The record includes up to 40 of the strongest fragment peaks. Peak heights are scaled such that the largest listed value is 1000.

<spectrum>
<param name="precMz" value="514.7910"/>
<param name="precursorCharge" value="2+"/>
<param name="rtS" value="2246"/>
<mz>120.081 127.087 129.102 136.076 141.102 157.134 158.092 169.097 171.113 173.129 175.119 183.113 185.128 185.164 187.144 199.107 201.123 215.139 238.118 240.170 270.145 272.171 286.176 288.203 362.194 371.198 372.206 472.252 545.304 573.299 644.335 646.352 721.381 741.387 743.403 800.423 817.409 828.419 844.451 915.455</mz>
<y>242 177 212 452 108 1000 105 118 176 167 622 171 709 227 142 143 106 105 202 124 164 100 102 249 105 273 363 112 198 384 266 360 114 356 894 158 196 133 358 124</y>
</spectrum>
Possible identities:
1. AITPTQELR	99%
Formula: C44H77N13O15
Calculated mass: 1027.5662 Da
Bonds covered: 6 of 8
Protein match: Deoxyribodipyrimidine photo-lyase (PTSG_04371, F2U8C8)
Measured neutral mass: 1027.567 Da
Stretches of unproven order: A1-I2, Q6-E7
Assignments:
mz,ion
157.134,a2
158.092,y1-NH3
171.113,internal TP-CO
175.119,y1
185.128,b2
187.144,internal IT-CO
199.107,internal TP
215.139,internal IT
286.176,b3
288.203,y2
372.206,y6²⁺
545.304,y4
646.352,y5
743.403,y6
844.451,y7

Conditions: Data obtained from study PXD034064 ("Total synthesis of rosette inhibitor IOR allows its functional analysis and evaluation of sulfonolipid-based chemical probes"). The enzyme used for digestion was trypsin.